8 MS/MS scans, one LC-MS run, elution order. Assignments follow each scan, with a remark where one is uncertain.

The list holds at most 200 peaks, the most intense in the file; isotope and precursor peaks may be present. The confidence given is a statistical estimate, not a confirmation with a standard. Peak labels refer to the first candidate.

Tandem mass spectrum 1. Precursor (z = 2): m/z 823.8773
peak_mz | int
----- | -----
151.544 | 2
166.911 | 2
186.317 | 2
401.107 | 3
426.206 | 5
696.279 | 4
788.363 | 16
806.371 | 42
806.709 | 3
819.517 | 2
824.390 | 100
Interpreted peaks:
788.363,b7-H2O
806.371,b7
Candidate: EGKYEQAIEC[Carbamidomethyl]YTR
Posterior probability: 55%
Alternative assignments: nothing close

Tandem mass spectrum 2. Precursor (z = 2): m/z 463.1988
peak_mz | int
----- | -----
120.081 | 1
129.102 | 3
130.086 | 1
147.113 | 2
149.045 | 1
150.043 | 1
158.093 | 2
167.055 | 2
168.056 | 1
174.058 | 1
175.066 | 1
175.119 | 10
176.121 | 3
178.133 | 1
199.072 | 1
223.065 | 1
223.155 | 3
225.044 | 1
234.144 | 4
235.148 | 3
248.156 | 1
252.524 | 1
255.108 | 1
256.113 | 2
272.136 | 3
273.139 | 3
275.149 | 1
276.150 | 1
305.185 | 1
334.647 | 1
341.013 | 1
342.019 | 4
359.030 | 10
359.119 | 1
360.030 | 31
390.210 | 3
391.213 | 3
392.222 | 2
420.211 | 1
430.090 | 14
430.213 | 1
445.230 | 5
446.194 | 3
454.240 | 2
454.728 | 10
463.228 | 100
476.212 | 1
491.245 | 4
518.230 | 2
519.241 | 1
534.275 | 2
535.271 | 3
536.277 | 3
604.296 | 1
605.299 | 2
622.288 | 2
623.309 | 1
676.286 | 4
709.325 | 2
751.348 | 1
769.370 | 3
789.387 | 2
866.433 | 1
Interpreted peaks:
129.102,y1-H2O
130.086,y1-NH3
147.113,y1
199.072,b2-H2O
234.144,y2
305.185,y3
420.211,y4
491.245,y5
622.288,y6
709.325,y7
Candidate: ESSMADASK
Posterior probability: 90%
Alternative assignments: nothing close
Modifications: none; Monoisotopic mass: 924.3859 Da; Share of listed intensity explained: 7%

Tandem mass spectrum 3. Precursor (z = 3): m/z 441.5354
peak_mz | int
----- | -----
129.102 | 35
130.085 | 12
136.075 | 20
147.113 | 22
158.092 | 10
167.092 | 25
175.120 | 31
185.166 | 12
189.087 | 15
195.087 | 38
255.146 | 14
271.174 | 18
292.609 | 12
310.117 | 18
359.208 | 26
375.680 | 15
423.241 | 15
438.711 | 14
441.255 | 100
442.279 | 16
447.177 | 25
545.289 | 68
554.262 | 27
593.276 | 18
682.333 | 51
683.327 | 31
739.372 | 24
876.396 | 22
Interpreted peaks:
158.092,y1-NH3
167.092,a2
175.120,y1
195.087,b2
255.146,y2-NH3
310.117,int(GHD)
359.208,y3
438.711,y7 2+
447.177,b4
545.289,y4
593.276,y10 2+
682.333,y5
739.372,y6
Candidate: HGHDHGHWSPR
Posterior probability: 99%
Alternative assignments: nothing close
Modifications: none; Monoisotopic mass: 1321.5813 Da; Share of listed intensity explained: 49%

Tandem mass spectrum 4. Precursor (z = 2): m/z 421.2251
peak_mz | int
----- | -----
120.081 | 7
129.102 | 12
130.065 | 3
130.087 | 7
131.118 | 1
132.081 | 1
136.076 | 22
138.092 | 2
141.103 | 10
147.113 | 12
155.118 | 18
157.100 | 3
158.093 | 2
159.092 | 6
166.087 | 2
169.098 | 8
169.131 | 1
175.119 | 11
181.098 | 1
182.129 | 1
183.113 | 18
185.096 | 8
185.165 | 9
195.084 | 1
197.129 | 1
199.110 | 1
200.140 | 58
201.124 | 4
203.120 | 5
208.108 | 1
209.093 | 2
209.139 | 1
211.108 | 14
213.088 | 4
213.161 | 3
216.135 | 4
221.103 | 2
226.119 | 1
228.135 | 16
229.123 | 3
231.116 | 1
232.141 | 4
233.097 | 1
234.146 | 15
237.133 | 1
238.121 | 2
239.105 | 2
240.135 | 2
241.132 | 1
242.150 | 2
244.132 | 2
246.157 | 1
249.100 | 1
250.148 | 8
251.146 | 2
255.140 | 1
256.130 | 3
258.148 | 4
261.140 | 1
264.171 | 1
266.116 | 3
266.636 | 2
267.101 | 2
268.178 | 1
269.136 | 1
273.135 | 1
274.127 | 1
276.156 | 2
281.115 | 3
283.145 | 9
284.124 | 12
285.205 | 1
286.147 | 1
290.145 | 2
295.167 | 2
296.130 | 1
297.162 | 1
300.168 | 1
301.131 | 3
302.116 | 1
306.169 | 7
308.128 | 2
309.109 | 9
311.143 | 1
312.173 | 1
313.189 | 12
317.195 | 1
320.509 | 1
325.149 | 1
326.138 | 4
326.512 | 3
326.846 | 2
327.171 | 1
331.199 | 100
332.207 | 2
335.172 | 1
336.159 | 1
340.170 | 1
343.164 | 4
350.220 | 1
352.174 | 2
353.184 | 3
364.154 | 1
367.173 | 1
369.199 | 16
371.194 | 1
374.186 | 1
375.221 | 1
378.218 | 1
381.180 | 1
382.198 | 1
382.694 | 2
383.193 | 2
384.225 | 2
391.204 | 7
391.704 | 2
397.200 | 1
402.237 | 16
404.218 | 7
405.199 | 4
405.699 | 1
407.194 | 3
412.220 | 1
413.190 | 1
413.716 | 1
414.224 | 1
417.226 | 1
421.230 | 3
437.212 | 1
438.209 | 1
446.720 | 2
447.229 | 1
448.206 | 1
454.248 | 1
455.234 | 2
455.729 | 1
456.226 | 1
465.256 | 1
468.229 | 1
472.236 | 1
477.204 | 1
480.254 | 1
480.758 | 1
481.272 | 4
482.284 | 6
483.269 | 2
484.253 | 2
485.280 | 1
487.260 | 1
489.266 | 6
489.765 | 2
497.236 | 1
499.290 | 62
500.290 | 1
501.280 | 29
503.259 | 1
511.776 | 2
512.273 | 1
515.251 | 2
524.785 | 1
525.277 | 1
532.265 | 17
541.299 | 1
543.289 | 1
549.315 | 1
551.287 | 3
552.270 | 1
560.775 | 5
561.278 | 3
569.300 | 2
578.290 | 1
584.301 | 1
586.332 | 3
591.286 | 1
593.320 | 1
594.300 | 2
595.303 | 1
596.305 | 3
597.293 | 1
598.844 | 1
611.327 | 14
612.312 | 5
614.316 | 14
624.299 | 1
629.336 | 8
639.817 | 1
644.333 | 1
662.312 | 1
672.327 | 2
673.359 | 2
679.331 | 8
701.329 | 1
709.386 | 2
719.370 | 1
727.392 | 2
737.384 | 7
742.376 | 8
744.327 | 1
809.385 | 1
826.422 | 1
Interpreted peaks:
129.102,y1-H2O
130.087,y1-NH3
141.103,int(PA-CO)
147.113,y1
169.098,int(PA)
200.140,a2
211.108,b2-NH3
213.088,int(DP)
216.135,y2-H2O
228.135,b2
234.146,y2
238.121,int(APS-H2O)
250.148,y5 2+
256.130,int(APS)
284.124,int(DPA)
313.189,y3-H2O
325.149,b3-H2O
326.138,b3-NH3
331.199,y3
343.164,b3
353.184,int(PAPS)
381.180,int(DPAP)
384.225,y4-H2O
402.237,y4
412.220,p-H2O 2+
499.290,y5
500.290,y5 isotope
596.305,y6-H2O
597.293,y6-NH3
614.316,y6
709.386,y7-H2O
Candidate: NLDPAPSK
Posterior probability: 99%
Alternative assignments: nothing close
Modifications: none; Monoisotopic mass: 840.4341 Da; Share of listed intensity explained: 46%

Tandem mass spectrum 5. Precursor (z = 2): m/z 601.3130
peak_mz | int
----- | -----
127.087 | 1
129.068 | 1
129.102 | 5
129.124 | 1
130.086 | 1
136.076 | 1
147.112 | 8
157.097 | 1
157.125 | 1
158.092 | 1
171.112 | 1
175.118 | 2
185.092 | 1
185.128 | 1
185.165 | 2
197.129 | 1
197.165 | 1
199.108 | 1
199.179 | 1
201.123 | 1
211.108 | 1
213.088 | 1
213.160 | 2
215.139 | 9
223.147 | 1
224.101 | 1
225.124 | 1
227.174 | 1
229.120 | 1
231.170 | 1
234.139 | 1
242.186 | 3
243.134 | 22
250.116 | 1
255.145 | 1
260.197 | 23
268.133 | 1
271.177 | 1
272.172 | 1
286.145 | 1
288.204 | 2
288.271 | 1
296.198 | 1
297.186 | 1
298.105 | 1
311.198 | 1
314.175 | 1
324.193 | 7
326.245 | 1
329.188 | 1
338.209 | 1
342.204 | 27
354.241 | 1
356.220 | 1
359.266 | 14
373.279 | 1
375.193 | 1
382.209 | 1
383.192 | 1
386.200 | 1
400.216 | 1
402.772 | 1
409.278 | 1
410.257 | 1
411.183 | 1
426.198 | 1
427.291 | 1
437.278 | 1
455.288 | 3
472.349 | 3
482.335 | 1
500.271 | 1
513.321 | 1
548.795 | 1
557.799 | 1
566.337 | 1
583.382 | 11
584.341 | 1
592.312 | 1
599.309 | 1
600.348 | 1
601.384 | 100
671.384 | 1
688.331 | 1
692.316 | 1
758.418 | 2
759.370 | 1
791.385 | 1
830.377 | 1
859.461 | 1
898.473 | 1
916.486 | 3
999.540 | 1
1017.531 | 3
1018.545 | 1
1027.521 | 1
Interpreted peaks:
157.097,a2
158.092,y1-NH3
175.118,y1
185.092,b2
255.145,y2-NH3
268.133,b3-H2O
272.172,y2
286.145,b3
426.198,b5-H2O
500.271,y10-H2O 2+
513.321,y4
548.795,y11-H2O 2+
557.799,y11 2+
592.312,p-H2O 2+
671.384,y6
758.418,y7
859.461,y8
898.473,y9-H2O
916.486,y9
999.540,y10-H2O
1017.531,y10
1027.521,b11
Candidate: SPTGTSASQLPR
Posterior probability: 90%
Alternative assignments: nothing close
Modifications: none; Monoisotopic mass: 1200.6099 Da; Share of listed intensity explained: 6%

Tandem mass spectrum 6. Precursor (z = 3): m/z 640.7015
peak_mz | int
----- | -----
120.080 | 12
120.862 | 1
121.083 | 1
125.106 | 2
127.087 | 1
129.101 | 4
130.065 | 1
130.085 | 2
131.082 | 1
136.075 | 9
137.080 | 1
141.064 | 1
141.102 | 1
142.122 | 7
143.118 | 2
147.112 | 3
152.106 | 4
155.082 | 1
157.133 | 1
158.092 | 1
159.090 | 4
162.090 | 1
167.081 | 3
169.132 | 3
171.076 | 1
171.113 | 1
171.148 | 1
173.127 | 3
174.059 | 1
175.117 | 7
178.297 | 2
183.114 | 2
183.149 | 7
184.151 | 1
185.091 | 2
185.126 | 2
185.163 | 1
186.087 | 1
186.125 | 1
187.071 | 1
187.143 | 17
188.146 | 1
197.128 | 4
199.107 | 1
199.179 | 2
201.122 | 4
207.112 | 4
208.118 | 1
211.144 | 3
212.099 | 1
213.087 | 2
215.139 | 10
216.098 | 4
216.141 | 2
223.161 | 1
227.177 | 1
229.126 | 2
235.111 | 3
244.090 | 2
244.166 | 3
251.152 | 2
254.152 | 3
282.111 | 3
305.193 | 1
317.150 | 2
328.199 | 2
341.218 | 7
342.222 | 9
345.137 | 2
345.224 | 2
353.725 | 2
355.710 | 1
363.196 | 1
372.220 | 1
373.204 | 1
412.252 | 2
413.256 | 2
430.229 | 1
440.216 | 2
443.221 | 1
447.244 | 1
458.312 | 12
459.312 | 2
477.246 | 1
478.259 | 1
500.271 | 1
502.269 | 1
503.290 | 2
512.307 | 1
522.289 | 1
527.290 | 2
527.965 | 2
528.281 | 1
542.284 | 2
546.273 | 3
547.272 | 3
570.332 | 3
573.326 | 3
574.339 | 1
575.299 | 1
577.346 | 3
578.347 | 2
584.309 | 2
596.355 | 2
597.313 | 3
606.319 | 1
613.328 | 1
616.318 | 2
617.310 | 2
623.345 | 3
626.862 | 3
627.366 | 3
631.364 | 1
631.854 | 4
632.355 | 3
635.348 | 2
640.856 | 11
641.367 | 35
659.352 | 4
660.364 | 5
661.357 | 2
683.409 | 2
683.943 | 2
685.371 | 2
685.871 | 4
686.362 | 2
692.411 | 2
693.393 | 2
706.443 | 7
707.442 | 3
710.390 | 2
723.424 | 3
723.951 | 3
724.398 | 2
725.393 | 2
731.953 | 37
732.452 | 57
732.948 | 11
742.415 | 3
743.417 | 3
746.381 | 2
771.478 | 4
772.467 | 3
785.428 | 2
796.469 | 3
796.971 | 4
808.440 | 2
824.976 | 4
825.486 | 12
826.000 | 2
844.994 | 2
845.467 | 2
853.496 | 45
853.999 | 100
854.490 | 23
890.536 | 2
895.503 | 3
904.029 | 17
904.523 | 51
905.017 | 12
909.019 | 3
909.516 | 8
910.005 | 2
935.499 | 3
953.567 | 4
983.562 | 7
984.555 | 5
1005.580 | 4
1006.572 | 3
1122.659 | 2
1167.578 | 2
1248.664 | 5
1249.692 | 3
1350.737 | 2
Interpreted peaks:
158.092,y1-NH3
175.117,y1
187.143,a2
188.146,a2 isotope
197.128,b2-H2O
215.139,b2
216.098,int(TGG)
216.141,b2 isotope
229.126,y2-NH3
244.166,a3
254.152,b3-H2O
328.199,y3-NH3
345.224,y3
440.216,b5-H2O
458.312,y4
459.312,y4 isotope
570.332,y10 2+
573.326,y5
626.862,y11 2+
627.366,y11 2+ isotope
683.409,y12 2+
692.411,int(PLIRPD)
723.424,y13-NH3 2+
731.953,y13 2+
732.452,y13 2+ isotope
732.948,y13 2+ 2nd isotope
771.478,y7
796.469,y14 2+
796.971,y14 2+ isotope
824.976,y15 2+
853.496,y16 2+
895.503,y17-NH3 2+
904.029,y17 2+
983.562,y9
Candidate: LTGGEPLIRPDVVDIVAR
Posterior probability: 99%
Alternative assignments: nothing close
Modifications: none; Monoisotopic mass: 1919.0840 Da; Share of listed intensity explained: 33%

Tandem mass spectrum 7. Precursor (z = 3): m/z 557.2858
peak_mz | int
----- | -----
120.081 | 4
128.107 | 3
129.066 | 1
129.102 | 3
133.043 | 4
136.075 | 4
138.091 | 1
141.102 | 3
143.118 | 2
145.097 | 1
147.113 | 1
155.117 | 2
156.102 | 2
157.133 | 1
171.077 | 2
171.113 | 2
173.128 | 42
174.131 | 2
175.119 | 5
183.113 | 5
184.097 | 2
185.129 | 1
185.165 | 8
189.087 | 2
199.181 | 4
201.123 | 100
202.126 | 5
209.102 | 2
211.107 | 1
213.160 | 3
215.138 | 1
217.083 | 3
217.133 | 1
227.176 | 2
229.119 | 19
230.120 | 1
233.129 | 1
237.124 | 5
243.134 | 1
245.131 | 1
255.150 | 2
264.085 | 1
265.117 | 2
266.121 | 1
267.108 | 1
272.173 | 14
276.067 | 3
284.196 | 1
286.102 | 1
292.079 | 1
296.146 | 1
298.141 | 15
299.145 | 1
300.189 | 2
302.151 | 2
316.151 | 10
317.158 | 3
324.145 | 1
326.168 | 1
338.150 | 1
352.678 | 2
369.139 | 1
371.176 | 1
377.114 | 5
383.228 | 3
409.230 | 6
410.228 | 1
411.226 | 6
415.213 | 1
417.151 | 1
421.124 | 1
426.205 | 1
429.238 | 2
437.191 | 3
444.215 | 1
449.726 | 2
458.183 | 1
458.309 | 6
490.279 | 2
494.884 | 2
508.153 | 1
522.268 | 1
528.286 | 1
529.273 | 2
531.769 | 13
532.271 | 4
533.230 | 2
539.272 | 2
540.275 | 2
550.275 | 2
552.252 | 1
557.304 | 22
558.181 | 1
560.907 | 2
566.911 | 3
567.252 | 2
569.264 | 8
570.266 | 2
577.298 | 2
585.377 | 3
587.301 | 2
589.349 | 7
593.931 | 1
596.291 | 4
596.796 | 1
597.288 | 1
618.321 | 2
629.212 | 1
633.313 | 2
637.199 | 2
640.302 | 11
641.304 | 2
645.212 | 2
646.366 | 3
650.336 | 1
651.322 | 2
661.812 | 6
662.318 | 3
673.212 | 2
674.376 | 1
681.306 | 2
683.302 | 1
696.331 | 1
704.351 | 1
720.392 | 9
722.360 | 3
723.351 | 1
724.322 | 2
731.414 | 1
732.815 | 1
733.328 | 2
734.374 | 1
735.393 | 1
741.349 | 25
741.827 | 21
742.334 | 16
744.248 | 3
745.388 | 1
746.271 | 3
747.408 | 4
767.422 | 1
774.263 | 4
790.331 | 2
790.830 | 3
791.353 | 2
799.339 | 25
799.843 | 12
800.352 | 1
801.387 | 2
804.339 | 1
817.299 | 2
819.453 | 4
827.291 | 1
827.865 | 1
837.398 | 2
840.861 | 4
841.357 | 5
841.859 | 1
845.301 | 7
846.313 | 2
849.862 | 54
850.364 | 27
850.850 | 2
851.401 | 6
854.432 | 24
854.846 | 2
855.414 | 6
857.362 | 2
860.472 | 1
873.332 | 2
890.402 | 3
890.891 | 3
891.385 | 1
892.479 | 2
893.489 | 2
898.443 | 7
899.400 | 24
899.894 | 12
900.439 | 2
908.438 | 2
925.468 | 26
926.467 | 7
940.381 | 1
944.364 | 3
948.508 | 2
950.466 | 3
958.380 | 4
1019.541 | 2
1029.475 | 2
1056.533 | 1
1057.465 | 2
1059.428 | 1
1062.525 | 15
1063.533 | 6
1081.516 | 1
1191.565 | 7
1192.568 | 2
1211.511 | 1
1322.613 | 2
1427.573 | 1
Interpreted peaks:
175.119,y1
326.168,b6 2+
352.678,b7-H2O 2+
410.228,y7 2+
426.205,b8 2+
437.191,b4
458.309,y4
550.275,b5
589.349,y5
633.313,b6-H2O
651.322,b6
704.351,b7-H2O
720.392,y6
722.360,b7
819.453,y7
851.401,b8
948.508,y8
950.466,b9
1019.541,y9
1081.516,b10
Candidate: HQGNITAEVMMGILR
Posterior probability: 90%
Alternative assignments: nothing close
Modifications: none; Monoisotopic mass: 1668.8440 Da; Share of listed intensity explained: 7%

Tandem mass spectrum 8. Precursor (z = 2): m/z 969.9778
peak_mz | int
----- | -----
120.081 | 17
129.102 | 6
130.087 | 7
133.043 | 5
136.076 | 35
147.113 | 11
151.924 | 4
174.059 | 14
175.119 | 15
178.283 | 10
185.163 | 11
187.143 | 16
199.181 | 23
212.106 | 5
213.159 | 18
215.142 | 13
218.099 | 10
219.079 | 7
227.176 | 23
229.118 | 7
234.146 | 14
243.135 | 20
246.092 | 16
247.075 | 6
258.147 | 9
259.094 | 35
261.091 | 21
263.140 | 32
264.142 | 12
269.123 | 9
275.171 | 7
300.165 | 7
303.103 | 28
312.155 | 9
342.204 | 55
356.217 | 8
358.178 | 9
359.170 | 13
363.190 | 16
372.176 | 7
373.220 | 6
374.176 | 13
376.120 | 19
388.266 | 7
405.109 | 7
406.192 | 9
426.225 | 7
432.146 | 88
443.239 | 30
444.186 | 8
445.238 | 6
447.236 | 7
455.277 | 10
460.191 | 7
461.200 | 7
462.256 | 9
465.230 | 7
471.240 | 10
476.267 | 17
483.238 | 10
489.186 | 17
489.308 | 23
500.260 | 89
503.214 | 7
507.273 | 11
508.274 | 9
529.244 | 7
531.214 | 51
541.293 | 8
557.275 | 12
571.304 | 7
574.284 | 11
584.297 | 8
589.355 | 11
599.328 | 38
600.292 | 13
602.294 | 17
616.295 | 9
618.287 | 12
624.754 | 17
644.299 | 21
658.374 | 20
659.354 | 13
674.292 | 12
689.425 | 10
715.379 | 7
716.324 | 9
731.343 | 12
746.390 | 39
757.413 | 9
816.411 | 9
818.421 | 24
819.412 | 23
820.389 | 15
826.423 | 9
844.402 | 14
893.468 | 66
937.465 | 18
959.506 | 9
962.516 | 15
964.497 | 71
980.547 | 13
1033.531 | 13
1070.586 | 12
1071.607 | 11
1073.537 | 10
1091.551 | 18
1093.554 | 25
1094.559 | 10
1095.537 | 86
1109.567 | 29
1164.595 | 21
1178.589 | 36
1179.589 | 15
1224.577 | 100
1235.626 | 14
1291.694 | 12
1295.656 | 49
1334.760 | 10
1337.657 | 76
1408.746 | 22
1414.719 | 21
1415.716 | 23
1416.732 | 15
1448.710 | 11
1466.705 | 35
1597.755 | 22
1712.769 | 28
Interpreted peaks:
120.081,immonium F
175.119,y1
199.181,a2
227.176,b2
269.123,int(PGN)
342.204,b3
372.176,int(ELE)
374.176,int(MEL)
376.120,int(DME)
443.239,y4
447.236,y8 2+
483.238,y5-NH3
500.260,y5
503.214,int(MELE)
599.328,y6
602.294,b5
715.379,b6
746.390,y7
844.402,b7
893.468,y8
964.497,y9
1095.537,y10
1224.577,y11
1337.657,y12
1448.710,y13-H2O
1466.705,y13
1597.755,y14
1712.769,y15
Candidate: LLDMELEMAFFVGPGNR
Posterior probability: 99%
Alternative assignments: nothing close
Modifications: none; Monoisotopic mass: 1937.9379 Da; Share of listed intensity explained: 39%

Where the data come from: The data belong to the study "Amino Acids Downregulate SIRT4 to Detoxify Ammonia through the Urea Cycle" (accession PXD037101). Sampled organism(s): Mus musculus. The study asks how amino acids regulate ammonia removal and shows that SIRT4 removes lysine carbamylation from ornithine transcarbamylase (OTC K307) to inactivate it. These two runs are carbamyl-lysine-enriched peptide analyses of mouse liver, used to screen for carbamylated proteins. Conditions of this sample: material: liver; extract: carbamyl-lysine peptide immunoenrichment. The protease here was trypsin. For these measurements the instrument was Orbitrap Fusion Lumos and fragmentation was done by HCD.